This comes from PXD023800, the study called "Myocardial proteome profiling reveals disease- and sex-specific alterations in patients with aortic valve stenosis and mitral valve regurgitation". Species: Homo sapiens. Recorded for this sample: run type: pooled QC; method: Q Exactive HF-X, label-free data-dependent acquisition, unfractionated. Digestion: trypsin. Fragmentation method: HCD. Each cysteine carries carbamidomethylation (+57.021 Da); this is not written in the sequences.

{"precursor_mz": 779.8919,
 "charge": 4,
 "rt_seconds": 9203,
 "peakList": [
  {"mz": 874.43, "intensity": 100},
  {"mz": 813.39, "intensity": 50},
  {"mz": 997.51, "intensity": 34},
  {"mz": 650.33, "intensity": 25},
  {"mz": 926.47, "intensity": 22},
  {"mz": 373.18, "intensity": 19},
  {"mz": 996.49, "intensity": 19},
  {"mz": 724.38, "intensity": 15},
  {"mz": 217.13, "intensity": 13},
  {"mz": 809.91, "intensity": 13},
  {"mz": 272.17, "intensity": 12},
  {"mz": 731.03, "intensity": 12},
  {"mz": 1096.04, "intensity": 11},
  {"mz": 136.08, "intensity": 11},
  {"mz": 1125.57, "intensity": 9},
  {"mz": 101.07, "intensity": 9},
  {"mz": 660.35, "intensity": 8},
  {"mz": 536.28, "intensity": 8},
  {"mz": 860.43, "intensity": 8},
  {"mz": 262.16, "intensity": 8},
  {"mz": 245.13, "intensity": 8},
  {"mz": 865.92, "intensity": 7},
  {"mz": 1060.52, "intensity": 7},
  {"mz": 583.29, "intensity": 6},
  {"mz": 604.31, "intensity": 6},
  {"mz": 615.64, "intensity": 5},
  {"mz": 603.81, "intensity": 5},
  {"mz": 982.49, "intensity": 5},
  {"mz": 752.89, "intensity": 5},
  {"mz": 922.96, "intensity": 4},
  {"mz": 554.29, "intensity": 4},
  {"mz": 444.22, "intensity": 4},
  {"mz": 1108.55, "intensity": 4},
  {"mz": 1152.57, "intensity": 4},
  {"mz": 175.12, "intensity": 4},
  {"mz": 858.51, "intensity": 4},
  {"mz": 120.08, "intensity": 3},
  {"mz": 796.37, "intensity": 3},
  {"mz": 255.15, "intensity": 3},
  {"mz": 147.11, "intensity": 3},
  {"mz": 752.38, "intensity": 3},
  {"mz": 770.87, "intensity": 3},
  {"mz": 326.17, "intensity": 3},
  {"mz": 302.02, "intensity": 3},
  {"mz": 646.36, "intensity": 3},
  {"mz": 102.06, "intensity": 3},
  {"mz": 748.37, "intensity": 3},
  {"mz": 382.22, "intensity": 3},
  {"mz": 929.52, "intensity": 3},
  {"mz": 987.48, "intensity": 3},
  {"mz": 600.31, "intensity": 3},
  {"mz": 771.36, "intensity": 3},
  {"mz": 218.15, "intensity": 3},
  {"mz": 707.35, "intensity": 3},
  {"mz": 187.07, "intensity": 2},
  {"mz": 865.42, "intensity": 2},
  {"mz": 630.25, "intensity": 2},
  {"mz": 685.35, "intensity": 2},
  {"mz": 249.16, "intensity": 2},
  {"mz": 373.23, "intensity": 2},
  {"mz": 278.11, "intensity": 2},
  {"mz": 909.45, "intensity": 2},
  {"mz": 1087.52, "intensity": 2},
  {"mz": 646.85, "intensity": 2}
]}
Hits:
- PQRPVFTHENIQGGGEPFQALYNYTPR (prob. 99%)
Mods: none | Chemical formula: C141H206N40O41 | Monoisotopic mass: 3115.5264 Da | Precursor error: +3.9 ppm | Intensity explained: 85% | Bonds covered: 16 of 26 | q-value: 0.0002 | Protein match: Sorbin and SH3 domain-containing protein 2 (SORBS2, O94875) | Residues: 1029-1055 | Organism: Homo sapiens | Residues the ladder does not order: P1-R3, P4-N10, Y24-T25
Annotation: imm Q 101.07, imm E 102.06, imm F 120.08, imm Y 136.08, y1 175.12, int(GE) 187.07, int(PF-CO) 217.13, int(PF) 245.13, y2-NH3 255.15, y2 272.17, int(YN) 278.11, b3 382.22, int(PFQA) 444.22, y4 536.28, y9-H2O^2+ 554.29, b16^3+ 583.29, b10^2+ 603.81, b10^2+ isotope 604.31, b17^3+ 615.64, y5 650.33, b11^2+ 660.35, y11^2+ 685.35, b19^3+ 707.35, b12^2+ 724.38, b20^3+ 731.03, b13^2+ 752.89, y6-NH3 796.37, b15^2+ 809.91, y6 813.39, b16-H2O^2+ 865.42, b16-NH3^2+ 865.92, b16^2+ 874.43, y7-NH3 909.45, b17^2+ 922.96, y7 926.47, b18-H2O^2+ 987.48, b18^2+ 996.49, y8 997.51, b19^2+ 1060.52, b20-NH3^2+ 1087.52, b20^2+ 1096.04, y9-NH3 1108.55, y9 1125.57, b21^2+ 1152.57